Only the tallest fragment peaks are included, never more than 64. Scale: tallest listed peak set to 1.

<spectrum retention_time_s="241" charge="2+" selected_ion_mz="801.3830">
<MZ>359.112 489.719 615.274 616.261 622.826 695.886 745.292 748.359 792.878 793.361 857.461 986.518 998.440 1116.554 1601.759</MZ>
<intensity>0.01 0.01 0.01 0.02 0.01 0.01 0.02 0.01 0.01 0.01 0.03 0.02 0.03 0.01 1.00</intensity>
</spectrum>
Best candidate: [+57.0215]-GDEKEEGPVTEQVK [30%]
Precursor neutral mass: 1600.751 Da
Marked peaks: 1601.759 = parent; 857.461 = y8; 998.440 = b9; 745.292 = b6; 616.261 = b5; 986.518 = y9; 792.878 = parent-NH3++

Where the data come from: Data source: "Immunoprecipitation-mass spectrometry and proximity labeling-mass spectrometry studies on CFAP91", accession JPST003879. The origin of the sample is Mus musculus. Conditions of this sample: method: nanoLC-MS/MS, timsTOF Pro. The enzyme used for digestion was trypsin.